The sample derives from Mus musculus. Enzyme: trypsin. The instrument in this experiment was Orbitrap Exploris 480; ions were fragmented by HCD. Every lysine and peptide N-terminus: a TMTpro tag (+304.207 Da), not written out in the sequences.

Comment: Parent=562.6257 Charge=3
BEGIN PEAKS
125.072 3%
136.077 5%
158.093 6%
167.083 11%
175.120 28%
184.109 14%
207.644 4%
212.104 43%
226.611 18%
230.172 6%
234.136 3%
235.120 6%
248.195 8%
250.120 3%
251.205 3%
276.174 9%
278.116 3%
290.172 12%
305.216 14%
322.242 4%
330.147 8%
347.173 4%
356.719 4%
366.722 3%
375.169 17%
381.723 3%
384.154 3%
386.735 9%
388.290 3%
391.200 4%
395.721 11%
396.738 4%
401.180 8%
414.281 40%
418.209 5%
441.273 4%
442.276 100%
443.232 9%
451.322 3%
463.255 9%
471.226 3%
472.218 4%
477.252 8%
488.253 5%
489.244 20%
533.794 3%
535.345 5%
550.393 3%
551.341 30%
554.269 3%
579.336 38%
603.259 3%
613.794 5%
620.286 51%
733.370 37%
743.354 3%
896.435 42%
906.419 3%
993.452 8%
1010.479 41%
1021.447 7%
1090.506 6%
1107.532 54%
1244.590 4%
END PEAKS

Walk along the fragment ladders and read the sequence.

Neutral mass 1684.855 Da (precursor m/z 562.6257, 3+).

The y series is read from the C-terminus and starts from water plus a proton (19.018):
y1 175.120: +156.102 = R
y3 418.209: +243.089 = maybe D + Q, or E + N, or G + W; order not shown
y4 489.244: +71.035 = A
y5 620.286: +131.042 = M
y6 733.370: +113.084 = L/I
y7 896.435: +163.065 = Y
y8 1010.479: +114.044 = N
y9 1107.532: +97.053 = P
y10 1244.590: +137.058 = H
Mass difference, last y ion to MH+: 441.27 = H with the terminal +304.21

Reading from the N-terminal end, the b series starts at a proton (1.007):
b1 442.276: +441.269 = H with the terminal +304.21
b2 579.336: +137.060 = H

Together the steps give HHPNYLMA<gap 243.089>R, with each open stretch written as its mass. I and L are not distinguished.

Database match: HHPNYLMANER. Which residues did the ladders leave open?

243.089 Da is NE, whose residues add up to 243.086.
Its calculated mass is 1684.843 Da, and the precursor gives 1684.855.

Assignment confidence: confident, 99%
Peak annotations:
175.12 y1 +R
418.21 y3 +NE
489.24 y4 +A
620.29 y5 +M
733.37 y6 +L
896.44 y7 +Y
1010.48 y8 +N
1107.53 y9 +P
554.27 y9^2
1244.59 y10 +H
442.28 b1 +H
579.34 b2 +H
290.17 b2^2
395.72 b4^2 +PN
477.25 b5^2 +Y
533.79 b6^2 +L
158.09 y1-NH3
401.18 y3-NH3
472.22 y4-NH3
603.26 y5-NH3
993.45 y8-NH3
1090.51 y9-NH3
613.79 y10-H2O^2
414.28 a1
551.34 a2
184.11 int PN-CO
212.10 int PN
235.12 int HP
250.12 int NY-CO
278.12 int NY
375.17 int PNY
391.20 int NYL
488.25 int PNYL
136.08 imm. Y
305.22 whole tag